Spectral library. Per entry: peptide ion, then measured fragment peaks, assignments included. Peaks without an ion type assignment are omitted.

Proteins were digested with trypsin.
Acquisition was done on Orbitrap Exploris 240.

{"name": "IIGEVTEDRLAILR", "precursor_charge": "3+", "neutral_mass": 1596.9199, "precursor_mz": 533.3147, "peak_list": [[159.077,2,"internal GE-CO"],[173.129,4,"internal VT-CO"],[175.119,15,"y1"],[187.071,4,"internal GE"],[199.180,35,"a2"],[201.123,5,"internal VT"],[227.176,9,"b2"],[371.259,8,"y6++"],[428.774,2,"y7++"],[493.291,3,"y8++"],[593.350,13,"y10++"],[657.873,3,"y11++"],[677.378,2,"y12-H2O++"],[686.383,100,"y12++"],[742.926,26,"y13++"],[839.507,3,"y7-NH3"],[1069.603,4,"y9-NH3"],[1197.657,3,"b11"]]}
ID confidence: very strong

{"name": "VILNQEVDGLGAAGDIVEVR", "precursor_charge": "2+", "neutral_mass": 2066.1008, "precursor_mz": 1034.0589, "peak_list": [[175.119,29,"y1"],[185.165,24,"a2"],[200.139,11,"internal LN-CO"],[201.123,7,"internal EV-CO"],[213.160,31,"b2"],[228.134,16,"internal LN"],[229.118,6,"internal EV"],[243.109,15,"internal NQ"],[258.108,10,"internal QE"],[274.187,24,"y2"],[326.244,8,"b3"],[328.188,6,"internal DIV"],[339.166,6,"internal QEV-H2O"],[341.218,16,"internal ILN"],[356.192,8,"internal LNQ"],[357.177,14,"internal QEV"],[372.152,13,"internal NQE"],[403.230,18,"y3"],[440.287,8,"b4"],[471.221,8,"internal NQEV"],[485.235,12,"internal LNQE"],[502.299,14,"y4"],[551.318,7,"b5-NH3"],[568.347,7,"b5"],[615.385,26,"y5"],[680.364,9,"b6-NH3"],[697.384,18,"b6"],[787.432,22,"y7"],[858.467,35,"y8"],[894.462,6,"b8-NH3"],[929.502,21,"y9"],[986.526,100,"y10"],[1099.615,15,"y11"],[1156.634,67,"y12"],[1271.660,98,"y13"],[1370.727,50,"y14"],[1481.748,8,"y15-H2O"],[1499.770,31,"y15"],[1610.816,7,"y16-NH3"],[1627.835,13,"y16"]]}
ID confidence: very strong

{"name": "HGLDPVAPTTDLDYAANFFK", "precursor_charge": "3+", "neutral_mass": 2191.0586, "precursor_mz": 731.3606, "peak_list": [[169.134,11,"internal PV-CO"],[171.113,17,"internal GL"],[181.097,8,"internal PT-H2O"],[185.093,5,"internal DP-CO"],[186.087,5,"internal AN"],[195.088,10,"b2"],[197.128,8,"internal PV"],[199.108,14,"internal PT"],[201.123,15,"internal LD-CO"],[213.087,8,"internal DP"],[217.082,9,"internal TD"],[229.119,8,"internal LD"],[270.146,5,"internal APT"],[294.181,12,"y2"],[308.172,7,"b3"],[415.181,25,"internal PTTD"],[423.198,52,"b4"],[441.249,9,"y3"],[445.194,5,"internal TDLD"],[520.252,24,"b5"],[555.295,11,"y4"],[591.323,9,"a6"],[619.320,41,"b6"],[626.330,22,"y5"],[643.292,13,"internal PTTDLD"],[662.361,15,"a7"],[690.356,100,"b7"],[697.368,24,"y6"],[751.860,9,"y13++"],[860.428,32,"y7"],[870.444,4,"b9-H2O"],[888.455,5,"b9"],[975.455,33,"y8"],[1086.528,4,"b11-H2O"],[1088.541,10,"y9"],[1104.535,19,"b11"],[1203.571,17,"y10"],[1304.615,14,"y11"],[1332.654,10,"b13"],[1405.667,7,"y12"],[1502.726,8,"y13"]]}
ID confidence: very strong

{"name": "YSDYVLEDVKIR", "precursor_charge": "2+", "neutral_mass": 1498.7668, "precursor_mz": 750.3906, "peak_list": [[175.119,27,"y1"],[223.109,17,"a2"],[251.103,21,"b2"],[288.204,6,"y2"],[348.119,18,"b3-H2O"],[366.130,46,"b3"],[378.167,7,"internal DYV"],[416.298,7,"y3"],[465.198,11,"internal SDYV"],[486.301,5,"y8++"],[501.197,17,"a4"],[515.367,25,"y4"],[529.193,9,"b4"],[625.340,5,"y10++"],[628.260,6,"b5"],[630.395,18,"y5"],[741.883,10,"prec-NH3++"],[759.436,55,"y6"],[872.520,100,"y7"],[971.588,45,"y8"],[1134.652,17,"y9"],[1249.679,21,"y10"],[1336.718,10,"y11"],[1337.720,11,"y11 M+1"]]}
ID confidence: very strong

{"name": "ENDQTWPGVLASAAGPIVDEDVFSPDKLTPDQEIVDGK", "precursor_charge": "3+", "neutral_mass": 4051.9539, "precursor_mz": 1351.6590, "peak_list": [[159.092,8,"imm W"],[204.134,12,"y2"],[216.098,9,"a2"],[244.093,10,"b2"],[254.150,16,"internal PGV"],[319.161,21,"y3"],[341.108,15,"b3-H2O"],[358.136,12,"internal NDQ"],[359.119,8,"b3"],[367.233,14,"internal PGVL"],[418.229,16,"y4"],[438.271,12,"internal PGVLA"],[469.169,10,"b4-H2O"],[487.177,10,"b4"],[525.304,6,"internal PGVLAS"],[531.314,11,"y5"],[570.214,36,"b5-H2O"],[588.225,22,"b5"],[746.311,9,"a6"],[756.295,29,"b6-H2O"],[757.286,16,"b6-NH3"],[771.394,6,"y7-NH3"],[774.304,14,"b6"],[788.416,17,"y7"],[1000.494,40,"y9"],[1027.447,7,"b9"],[1101.537,16,"y10"],[1278.656,10,"y23++"],[1307.147,17,"y24++"],[1421.710,7,"y27++"],[1457.225,14,"y28++"],[1513.780,14,"y29++"],[1554.799,15,"y14"],[1591.819,7,"y31++"],[1631.844,11,"y32-NH3++"],[1640.344,38,"y32++"],[1640.837,100,"y32++ M+1"],[1788.919,6,"y16"],[1789.927,7,"y16 M+1"]]}
ID confidence: very strong